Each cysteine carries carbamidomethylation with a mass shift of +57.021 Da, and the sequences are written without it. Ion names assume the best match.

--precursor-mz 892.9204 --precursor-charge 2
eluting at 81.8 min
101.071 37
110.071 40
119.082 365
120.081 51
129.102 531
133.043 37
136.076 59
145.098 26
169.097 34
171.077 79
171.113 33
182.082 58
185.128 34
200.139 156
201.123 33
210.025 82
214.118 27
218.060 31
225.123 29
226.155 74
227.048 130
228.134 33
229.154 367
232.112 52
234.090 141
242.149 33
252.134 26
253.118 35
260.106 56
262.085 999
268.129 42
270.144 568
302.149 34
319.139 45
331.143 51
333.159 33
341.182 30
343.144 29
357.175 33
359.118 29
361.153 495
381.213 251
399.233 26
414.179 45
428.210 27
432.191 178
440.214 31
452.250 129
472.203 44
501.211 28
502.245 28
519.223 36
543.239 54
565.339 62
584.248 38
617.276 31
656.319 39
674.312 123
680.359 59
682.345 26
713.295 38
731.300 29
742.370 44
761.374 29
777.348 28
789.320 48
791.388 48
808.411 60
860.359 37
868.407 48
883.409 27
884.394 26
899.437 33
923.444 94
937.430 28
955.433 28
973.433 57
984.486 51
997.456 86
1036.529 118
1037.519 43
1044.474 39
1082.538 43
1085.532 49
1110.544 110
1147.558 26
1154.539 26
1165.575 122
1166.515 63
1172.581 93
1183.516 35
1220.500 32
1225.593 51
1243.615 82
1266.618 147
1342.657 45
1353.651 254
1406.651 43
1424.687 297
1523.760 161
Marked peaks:
| m/z | ion |
|---|---|
| 182.082 | y1 |
| 253.118 | y2 |
| 381.213 | y3 |
| 452.250 | y4 |
| 565.339 | y5 |
| 680.359 | y6 |
| 923.444 | y8 |
| 1036.529 | y9 |
| 1165.575 | y10 |
| 1266.618 | y11 |
| 1353.651 | y12 |
| 1424.687 | y13 |
| 1523.760 | y14 |
| 262.085 | b2 |
| 361.153 | b3 |
| 432.191 | b4 |
| 519.223 | b5 |
| 1220.500 | b11 |
| 791.388 | y7-17 |
| 1147.558 | y10-18 |
| 343.144 | b3-18 |
| 414.179 | b4-18 |
| 501.211 | b5-18 |
| 731.300 | b7-18 |
| 234.090 | a2 |
| 333.159 | a3 |
| 171.113 | internal VA |
| 185.128 | internal LA |
| 200.139 | internal AK |
| 232.112 | internal CV-28 |
| 260.106 | internal CV |
| 331.143 | internal CVA |
| 357.175 | internal LDQ |
| 359.118 | internal DQD |
| 428.210 | internal QDLA |
| 472.203 | internal LDQD |
| 101.071 | Imm-Q |
| 133.043 | Imm-C(cam) |
| 136.076 | Imm-Y |
Suggested sequence: TCVASTELDQDLAKAY
Conf.: 0.99
Other contenders: n/a
Modifications: only the fixed ones | Formula: C75H121N19O29S | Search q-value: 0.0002 | From protein: Neurofascin (NFASC, O94856) | Position in protein: 591-606 | Order not fixed by the main ion series: T1-C2, D9-Q10

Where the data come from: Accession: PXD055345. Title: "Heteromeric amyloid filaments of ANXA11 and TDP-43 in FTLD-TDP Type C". This one is from Homo sapiens. Recorded for this sample: material: prefrontal cortex, sarkosyl-insoluble filament extract; clinical group: FTLD-TDP type C; extract: sarkosyl-insoluble, chymotrypsin digest; fraction: 2. Cleavage enzyme: chymotrypsin. Mass spectrometer Q Exactive Plus, fragmentation HCD.